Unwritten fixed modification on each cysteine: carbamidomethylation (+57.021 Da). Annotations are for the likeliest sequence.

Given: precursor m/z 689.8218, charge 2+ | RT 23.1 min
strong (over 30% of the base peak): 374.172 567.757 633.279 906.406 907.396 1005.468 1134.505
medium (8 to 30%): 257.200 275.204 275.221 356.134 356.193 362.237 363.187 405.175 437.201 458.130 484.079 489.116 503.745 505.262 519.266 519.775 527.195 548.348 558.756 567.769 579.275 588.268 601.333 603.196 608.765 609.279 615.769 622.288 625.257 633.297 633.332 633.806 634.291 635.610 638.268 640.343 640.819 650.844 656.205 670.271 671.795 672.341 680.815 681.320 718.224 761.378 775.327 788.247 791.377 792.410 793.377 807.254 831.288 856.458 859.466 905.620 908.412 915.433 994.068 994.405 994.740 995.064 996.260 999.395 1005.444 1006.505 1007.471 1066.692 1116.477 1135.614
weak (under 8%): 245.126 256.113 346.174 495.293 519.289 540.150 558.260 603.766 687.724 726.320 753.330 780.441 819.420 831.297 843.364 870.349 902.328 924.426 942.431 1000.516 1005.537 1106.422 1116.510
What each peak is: 1005.468 -> y8+; 906.406 -> y7+; 633.279 -> y10++; 567.757 -> y9++; 1134.505 -> y9+; 374.172 -> b3+; 558.756 -> y9-H2O++; 791.377 -> y6+; 362.237 -> y3+; 640.819 -> prec-H3PO4++; 681.320 -> prec-H2O++ iso1; 275.204 -> y2+; 680.815 -> prec-H2O++; 458.130 -> int(VDY[Phospho]); 588.268 -> b5+; 548.348 -> y5+; 999.395 -> b8-H2O+; 831.297 -> b6+; 1116.510 -> y9-H2O+; 346.174 -> a3+
ID: IMEVDY[Phospho]SVSKK
Estimated confidence: 0.99
Not ruled out: nothing close
Mods: phosphorylation on Y6 | Calculated mass: 1377.6251 Da | Precursor mass error: +2.8 ppm | Cleavages seen: 8 of 10 | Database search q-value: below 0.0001 | Taxon: Homo sapiens | Stretches of unproven order: S7-V8

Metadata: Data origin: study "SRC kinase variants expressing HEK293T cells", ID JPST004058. The specimen is from Homo sapiens. Conditions of this sample: strain: HEK293T; material: cell lysate; extract: TiO2 phosphopeptide enrichment. Peptides were generated by digestion with trypsin.